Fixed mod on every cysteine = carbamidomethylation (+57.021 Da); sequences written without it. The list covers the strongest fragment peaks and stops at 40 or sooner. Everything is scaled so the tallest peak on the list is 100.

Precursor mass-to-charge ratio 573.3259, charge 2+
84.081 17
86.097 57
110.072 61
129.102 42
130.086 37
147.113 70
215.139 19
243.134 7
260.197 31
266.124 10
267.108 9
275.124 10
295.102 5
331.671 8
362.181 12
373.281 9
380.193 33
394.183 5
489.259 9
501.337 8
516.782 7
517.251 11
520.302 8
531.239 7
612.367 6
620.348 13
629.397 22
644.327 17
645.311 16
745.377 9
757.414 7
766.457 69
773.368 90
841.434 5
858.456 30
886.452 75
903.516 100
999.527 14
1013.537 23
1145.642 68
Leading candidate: LEHHQQLIK, probability 99%
Molecular formula: C51H84N16O14
Explained intensity: 92%
From protein: Gfo/Idh/MocA-like oxidoreductase N-terminal domain-containing protein (BJF96_g6071, A0A2J8C1F0)
Protein positions: 142-150
Termini: one end was not made by the enzyme
Stretches of unproven order: none
Assigned peaks: 84.081 -> imm. K-NH3, 86.097 -> imm. L/I, 110.072 -> imm. H, 129.102 -> y1-H2O, 130.086 -> y1-NH3, 147.113 -> y1, 215.139 -> a2, 243.134 -> b2, 260.197 -> y2, 266.124 -> internal-HQ, 267.108 -> internal-EH, 275.124 -> internal-HH, 362.181 -> b3-H2O, 373.281 -> y3, 380.193 -> b3, 394.183 -> internal-HQQ, 489.259 -> a4, 501.337 -> y4, 516.782 -> y8++, 517.251 -> b4, 531.239 -> internal-HHQQ, 612.367 -> y5-NH3, 629.397 -> y5, 645.311 -> b5, 745.377 -> a6, 766.457 -> y6, 773.368 -> b6, 858.456 -> a7, 886.452 -> b7, 903.516 -> y7, 999.527 -> b8, 1145.642 -> prec

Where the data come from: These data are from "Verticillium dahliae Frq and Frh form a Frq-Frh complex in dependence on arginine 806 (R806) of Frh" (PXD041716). This one is from Verticillium dahliae JR2. The sample: strain: JR2; material: mycelium; medium: simulated xylem medium; time: 2 days; extract: GFP pull-down eluate. The peptides come from proteins digested with trypsin. Acquisition instrument: Q Exactive HF. Fragments with a clear isotope pattern were recalculated as singly charged ions.